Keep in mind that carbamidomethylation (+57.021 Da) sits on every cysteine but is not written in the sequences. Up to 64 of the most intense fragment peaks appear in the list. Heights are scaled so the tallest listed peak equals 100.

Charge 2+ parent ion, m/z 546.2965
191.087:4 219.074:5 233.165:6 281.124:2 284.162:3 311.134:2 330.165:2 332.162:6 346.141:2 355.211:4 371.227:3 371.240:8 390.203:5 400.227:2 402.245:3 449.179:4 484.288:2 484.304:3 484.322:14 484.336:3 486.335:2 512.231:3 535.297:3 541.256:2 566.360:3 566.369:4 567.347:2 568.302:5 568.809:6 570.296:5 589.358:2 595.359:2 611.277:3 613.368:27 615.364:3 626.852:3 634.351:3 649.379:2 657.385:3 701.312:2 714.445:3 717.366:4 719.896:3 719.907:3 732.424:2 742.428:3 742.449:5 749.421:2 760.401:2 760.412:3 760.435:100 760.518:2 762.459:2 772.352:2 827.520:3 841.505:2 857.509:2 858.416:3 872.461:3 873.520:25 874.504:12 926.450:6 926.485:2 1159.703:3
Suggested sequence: SMIFELPVR (high, 99%)
Modifications: none
Molecular formula: C50H82N12O13S
Calculated monoisotopic mass: 1090.5845 Da
Intensity explained: 53%
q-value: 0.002
Organism: Candidatus Lokiarchaeum
Neutral mass: 1090.578 Da
Labelled peaks:
191.09: a2
332.16: b3
371.24: y3
390.20: internal-IFE
484.32: y4
595.36: y5-H2O
613.37: y5
742.43: y6-H2O
760.44: y6
873.52: y7

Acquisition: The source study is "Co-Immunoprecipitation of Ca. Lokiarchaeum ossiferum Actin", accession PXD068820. The sample was obtained from Candidatus Lokiarchaeum ossiferum. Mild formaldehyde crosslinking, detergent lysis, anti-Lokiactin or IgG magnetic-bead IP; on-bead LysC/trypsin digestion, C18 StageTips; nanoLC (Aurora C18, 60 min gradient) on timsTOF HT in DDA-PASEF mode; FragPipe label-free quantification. Recorded for this sample: material: formaldehyde-crosslinked cell lysate; treatment: anti-Lokiactin antibody pull-down; extract: immunoprecipitation, on-bead digest. Protein cleavage by trypsin. MS used: timsTOF HT.